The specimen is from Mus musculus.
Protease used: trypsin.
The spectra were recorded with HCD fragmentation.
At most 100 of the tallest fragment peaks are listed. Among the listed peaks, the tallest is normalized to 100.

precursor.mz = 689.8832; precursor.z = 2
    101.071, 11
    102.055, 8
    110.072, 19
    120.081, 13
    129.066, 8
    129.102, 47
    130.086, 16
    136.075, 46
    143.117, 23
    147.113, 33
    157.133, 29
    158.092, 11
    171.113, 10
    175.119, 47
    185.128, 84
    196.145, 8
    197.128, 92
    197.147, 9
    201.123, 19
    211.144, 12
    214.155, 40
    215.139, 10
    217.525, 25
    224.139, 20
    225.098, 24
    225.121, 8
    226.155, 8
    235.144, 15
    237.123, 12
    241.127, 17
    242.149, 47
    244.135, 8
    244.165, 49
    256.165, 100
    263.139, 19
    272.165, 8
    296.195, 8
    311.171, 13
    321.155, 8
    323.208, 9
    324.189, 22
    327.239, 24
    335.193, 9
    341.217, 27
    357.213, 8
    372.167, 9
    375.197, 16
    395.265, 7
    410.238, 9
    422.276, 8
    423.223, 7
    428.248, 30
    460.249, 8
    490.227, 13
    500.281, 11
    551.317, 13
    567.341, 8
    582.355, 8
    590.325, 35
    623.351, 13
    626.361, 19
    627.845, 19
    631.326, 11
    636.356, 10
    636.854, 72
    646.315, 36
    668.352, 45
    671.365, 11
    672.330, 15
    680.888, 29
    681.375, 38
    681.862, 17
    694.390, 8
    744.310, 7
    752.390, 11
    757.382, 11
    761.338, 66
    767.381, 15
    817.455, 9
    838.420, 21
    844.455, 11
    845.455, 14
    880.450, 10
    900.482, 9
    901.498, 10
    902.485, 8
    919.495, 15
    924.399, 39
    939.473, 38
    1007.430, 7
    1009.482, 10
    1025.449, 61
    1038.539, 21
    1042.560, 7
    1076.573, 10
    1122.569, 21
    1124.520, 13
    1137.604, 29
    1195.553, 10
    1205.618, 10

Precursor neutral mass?
It is 1377.752 Da, since (m/z − 1.00728) × 2 gives that value.

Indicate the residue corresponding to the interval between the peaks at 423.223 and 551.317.
A gap of 128.094 fits lysine (K), residue mass 128.095.

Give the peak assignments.
a1 101.071, immonium E 102.055, immonium F 120.081, y1-H2O 129.102, y1-NH3 130.086, y1 147.113, a2 214.155, b2-H2O 224.139, b2-NH3 225.121, b2 242.149, b3-H2O 323.208, b3-NH3 324.189, b3 341.217, y6-H2O²⁺ 375.197, b4-H2O 422.276, y3 423.223, y4 551.317, precursor-NH3²⁺ 681.375, y6 767.381, y7 838.420, y8 939.473, y9 1038.539, y10 1137.604

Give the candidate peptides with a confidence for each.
{"QLVVTATDKFEK": "99%"}
Probable second peptide in the scan: TRLEQEIATYR (2+), giving y1 175.119, b4 500.281, y5 623.351, y6 752.390, b6 757.382, y7 880.450, y9 1122.569, b10 1205.618